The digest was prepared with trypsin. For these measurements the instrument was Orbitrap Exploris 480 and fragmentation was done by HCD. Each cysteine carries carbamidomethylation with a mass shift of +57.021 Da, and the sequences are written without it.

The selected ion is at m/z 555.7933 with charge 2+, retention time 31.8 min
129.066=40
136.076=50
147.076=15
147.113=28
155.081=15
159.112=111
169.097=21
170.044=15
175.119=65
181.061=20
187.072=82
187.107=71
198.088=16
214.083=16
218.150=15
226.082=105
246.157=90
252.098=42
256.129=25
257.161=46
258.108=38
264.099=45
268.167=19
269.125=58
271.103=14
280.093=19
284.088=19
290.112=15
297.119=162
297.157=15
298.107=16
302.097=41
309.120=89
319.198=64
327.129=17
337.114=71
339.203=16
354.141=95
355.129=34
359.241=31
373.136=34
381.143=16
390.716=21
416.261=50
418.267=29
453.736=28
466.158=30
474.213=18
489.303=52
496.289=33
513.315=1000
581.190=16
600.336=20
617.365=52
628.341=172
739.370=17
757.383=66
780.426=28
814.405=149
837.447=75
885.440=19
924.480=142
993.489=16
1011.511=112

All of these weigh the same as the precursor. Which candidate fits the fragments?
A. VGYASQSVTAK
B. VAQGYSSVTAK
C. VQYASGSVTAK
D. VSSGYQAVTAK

D. Number of matched b and y ions: 5 for A, 5 for B, 5 for C and 12 for D.

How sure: firm
Matched peaks: [(147.11, "y(1)"), (218.15, "y(2)"), (319.20, "y(3)"), (418.27, "y(4)"), (489.30, "y(5)"), (617.37, "y(6)"), (780.43, "y(7)"), (390.72, "y(7)++"), (837.45, "y(8)"), (924.48, "y(9)"), (1011.51, "y(10)"), (187.11, "b(2)"), (600.34, "y(6)-NH3"), (453.74, "y(9)-H2O++"), (169.10, "b(2)-H2O"), (256.13, "b(3)-H2O"), (159.11, "a(2)"), (136.08, "immonium Y")]